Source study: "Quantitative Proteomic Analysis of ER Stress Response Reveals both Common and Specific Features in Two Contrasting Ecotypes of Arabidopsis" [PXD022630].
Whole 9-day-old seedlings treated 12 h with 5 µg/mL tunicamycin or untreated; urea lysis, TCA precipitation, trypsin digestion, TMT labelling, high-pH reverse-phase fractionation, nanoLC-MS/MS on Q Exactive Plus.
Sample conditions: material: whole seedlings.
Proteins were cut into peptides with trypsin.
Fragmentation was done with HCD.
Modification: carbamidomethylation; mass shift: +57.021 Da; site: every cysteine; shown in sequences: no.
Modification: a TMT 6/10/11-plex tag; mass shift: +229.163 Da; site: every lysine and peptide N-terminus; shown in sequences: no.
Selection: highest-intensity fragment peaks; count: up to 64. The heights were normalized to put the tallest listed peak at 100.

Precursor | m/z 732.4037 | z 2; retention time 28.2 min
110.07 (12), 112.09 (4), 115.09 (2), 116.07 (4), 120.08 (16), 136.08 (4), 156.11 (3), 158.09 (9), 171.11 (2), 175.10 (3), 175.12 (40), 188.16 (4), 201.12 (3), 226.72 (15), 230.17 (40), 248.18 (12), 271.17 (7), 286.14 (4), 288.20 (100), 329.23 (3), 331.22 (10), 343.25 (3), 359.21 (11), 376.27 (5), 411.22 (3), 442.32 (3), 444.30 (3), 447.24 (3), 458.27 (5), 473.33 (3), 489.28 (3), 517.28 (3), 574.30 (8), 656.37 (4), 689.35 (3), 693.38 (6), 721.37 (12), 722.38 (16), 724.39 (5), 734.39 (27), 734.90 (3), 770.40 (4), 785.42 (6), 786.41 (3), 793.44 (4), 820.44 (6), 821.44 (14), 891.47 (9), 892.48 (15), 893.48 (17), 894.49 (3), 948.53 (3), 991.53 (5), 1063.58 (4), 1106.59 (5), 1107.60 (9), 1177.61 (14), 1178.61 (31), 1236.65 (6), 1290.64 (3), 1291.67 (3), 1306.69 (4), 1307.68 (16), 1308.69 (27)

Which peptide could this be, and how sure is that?
EGTGFVAVADLR
Conf.: confident
Other contenders: n/a

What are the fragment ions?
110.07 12 ?
112.09 4 imm(R-17)
115.09 2 ?
116.07 4 ?
120.08 16 imm(F)
136.08 4 ?
156.11 3 ?
158.09 9 y1-17
171.11 2 ?
175.10 3 ?
175.12 40 y1
188.16 4 ?
201.12 3 ?
226.72 15 ?
230.17 40 whole tag
248.18 12 ?
271.17 7 y2-17
286.14 4 VAD internal
288.20 100 y2
329.23 3 ?
331.22 10 a1
343.25 3 ?
359.21 11 b1
376.27 5 ?
411.22 3 ?
442.32 3 ?
444.30 3 ?
447.24 3 ?
458.27 5 ?
473.33 3 ?
489.28 3 a3
517.28 3 b3
574.30 8 b4
656.37 4 ?
689.35 3 ?
693.38 6 a5
721.37 12 b5
722.38 16 ?
724.39 5 ?
734.39 27 ?
734.90 3 ?
770.40 4 ?
785.42 6 ?
786.41 3 ?
793.44 4 ?
820.44 6 b6
821.44 14 ?
891.47 9 b7
892.48 15 ?
893.48 17 ?
894.49 3 ?
948.53 3 ?
991.53 5 ?
1063.58 4 ?
1106.59 5 ?
1107.60 9 ?
1177.61 14 ?
1178.61 31 ?
1236.65 6 ?
1290.64 3 ?
1291.67 3 ?
1306.69 4 ?
1307.68 16 ?
1308.69 27 ?

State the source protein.
Probable calcium-binding protein CML13 (CML13, Q94AZ4), residues 95 to 106 (not unique: other genes encoding it, 3).

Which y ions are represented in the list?
y1 and y2.

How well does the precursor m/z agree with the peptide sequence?
m/z (calc) = 732.4064; error = -3.7 ppm.

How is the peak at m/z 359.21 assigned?
Peak at m/z 359.21, assigned b1: the first residue (E), charge 1+.